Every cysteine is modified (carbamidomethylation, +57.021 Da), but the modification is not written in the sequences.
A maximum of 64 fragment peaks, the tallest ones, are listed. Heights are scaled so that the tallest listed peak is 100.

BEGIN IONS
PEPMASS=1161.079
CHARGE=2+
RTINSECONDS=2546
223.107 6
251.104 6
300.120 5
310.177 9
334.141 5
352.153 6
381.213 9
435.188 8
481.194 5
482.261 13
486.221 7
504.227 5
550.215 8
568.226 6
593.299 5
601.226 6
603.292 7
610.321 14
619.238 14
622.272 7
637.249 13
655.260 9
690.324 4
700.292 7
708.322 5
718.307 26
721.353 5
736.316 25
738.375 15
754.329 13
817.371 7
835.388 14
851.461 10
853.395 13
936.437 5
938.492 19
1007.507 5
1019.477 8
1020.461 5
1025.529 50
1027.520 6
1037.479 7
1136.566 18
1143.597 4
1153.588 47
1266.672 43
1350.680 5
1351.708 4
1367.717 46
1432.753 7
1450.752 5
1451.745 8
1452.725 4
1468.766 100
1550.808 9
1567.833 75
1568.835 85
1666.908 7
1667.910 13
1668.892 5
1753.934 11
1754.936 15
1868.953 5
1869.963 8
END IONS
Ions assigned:
- a2, 223.107
- b2, 251.104
- y2, 310.177
- b3-H2O, 334.141
- b3, 352.153
- y3, 381.213
- b4-H2O, 435.188
- internal-YTTD, 481.194
- y4, 482.261
- b5-H2O, 550.215
- b5, 568.226
- y5-NH3, 593.299
- y5, 610.321
- b6-H2O, 637.249
- b6, 655.260
- y6-NH3, 721.353
- b7-H2O, 736.316
- y6, 738.375
- b7, 754.329
- b8-H2O, 835.388
- y7, 851.461
- b8, 853.395
- b9-H2O, 936.437
- y8, 938.492
- y9, 1025.529
- y19-NH3^2, 1027.520
- b10-H2O, 1037.479
- y10-NH3, 1136.566
- y10, 1153.588
- y11, 1266.672
- y12-NH3, 1350.680
- y12, 1367.717
- y13-H2O, 1450.752
- y13-NH3, 1451.745
- y13, 1468.766
- y14-NH3, 1550.808
- y14, 1567.833
- y14 iso1, 1568.835
- y15, 1666.908
- y15 iso1, 1667.910
- y16, 1753.934
- y16 iso1, 1754.936
- y17, 1868.953
- y17 iso1, 1869.963
Best match: SYTTDSVVTTLQSSLQQTAYK, probability 99%
PTMs: none
Elemental formula: C100H161N25O38
Intensity explained: 85%
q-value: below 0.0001
Protein match: Penicillin-binding protein A (pbpA, A0A0D8FUB7)
Location: 126-146
Taxon: Ferrimicrobium acidiphilum
Order taken from the database: S1-Y2, Y20-K21

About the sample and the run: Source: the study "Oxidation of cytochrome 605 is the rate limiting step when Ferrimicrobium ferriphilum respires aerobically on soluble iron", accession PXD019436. The sample under study is from Ferrimicrobium acidiphilum DSM 19497. Sample conditions: strain: DSM 19497; material: cells. Digestion of the proteins employed trypsin. Mass spectrometer Orbitrap Fusion, fragmentation HCD.